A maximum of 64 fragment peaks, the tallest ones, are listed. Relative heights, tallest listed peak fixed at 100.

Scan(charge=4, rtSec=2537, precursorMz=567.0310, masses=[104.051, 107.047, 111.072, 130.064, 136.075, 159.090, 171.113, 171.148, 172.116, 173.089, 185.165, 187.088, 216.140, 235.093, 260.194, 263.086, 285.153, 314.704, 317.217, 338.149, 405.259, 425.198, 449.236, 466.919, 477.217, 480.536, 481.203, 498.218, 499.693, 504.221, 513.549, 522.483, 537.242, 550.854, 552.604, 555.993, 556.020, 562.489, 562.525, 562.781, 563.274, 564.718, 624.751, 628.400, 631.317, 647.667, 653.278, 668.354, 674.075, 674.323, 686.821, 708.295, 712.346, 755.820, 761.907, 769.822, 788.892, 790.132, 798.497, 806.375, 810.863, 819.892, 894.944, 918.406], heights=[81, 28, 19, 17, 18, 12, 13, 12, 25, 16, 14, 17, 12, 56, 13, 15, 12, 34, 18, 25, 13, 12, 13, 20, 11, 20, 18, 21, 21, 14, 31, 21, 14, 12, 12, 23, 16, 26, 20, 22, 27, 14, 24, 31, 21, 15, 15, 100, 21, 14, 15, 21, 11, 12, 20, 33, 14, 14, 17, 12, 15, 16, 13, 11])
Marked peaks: 104.05 [immonium M], 159.09 [immonium W], 235.09 [a(2)], 260.19 [y(2)], 263.09 [b(2)], 314.70 [y(6)²⁺], 317.22 [y(3)], 477.22 [b(4)], 562.53 [parent-H2O⁴⁺], 562.78 [parent-NH3⁴⁺], 628.40 [y(6)], 668.35 [y(18)³⁺], 769.82 [b(13)²⁺], 798.50 [y(8)], 894.94 [y(16)²⁺], 918.41 [b(16)²⁺]
Peptide candidates:
1. MMITSQDVLHSWAVPTLGLK and a calcium ion in place of two protons (+37.947 Da), position not fixed by the fragments, 0.40
Observed mass: 2264.095 Da

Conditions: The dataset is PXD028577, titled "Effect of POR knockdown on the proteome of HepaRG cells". Organism: Homo sapiens. Conditions of this sample: strain: HepaRG; material: differentiated HepaRG cells; genotype: vector control. Digestion enzyme: trypsin. Data acquired on 6550 iFunnel Q-TOF LC/MS.